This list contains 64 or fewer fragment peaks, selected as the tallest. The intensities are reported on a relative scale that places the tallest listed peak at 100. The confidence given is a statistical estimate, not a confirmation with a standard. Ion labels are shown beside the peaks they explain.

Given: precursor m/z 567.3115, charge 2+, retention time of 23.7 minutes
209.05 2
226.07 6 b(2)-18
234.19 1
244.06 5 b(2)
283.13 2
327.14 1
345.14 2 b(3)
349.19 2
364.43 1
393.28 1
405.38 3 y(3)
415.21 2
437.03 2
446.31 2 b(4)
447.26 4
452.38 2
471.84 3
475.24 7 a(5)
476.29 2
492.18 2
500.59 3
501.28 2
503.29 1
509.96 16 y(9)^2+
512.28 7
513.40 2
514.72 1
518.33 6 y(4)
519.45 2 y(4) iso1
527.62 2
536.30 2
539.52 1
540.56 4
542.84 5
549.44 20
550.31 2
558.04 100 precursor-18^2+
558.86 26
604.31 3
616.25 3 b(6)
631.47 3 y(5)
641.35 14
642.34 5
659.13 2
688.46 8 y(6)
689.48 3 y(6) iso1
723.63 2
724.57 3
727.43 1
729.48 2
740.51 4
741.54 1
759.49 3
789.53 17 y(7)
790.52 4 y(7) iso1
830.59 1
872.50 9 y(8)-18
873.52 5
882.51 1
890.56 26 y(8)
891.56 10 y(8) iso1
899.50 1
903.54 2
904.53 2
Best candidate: DKTTGILTER [very high]

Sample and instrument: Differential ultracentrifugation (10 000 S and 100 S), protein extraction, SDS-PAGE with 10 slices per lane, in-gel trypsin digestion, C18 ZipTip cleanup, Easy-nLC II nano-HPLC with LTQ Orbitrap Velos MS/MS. Sample conditions: run type: fraction series; organism: Methanosaeta and Candidatus Velamenicoccus archaeovorus (enrichment culture); material: cells; medium: methanogenic medium with limonene as carbon source; fraction: gel slice 10. The digestion used trypsin. The instrument was LTQ Orbitrap Velos, and the fragmentation method was CID. MS2 resolution: low (0.5 m/z tolerance).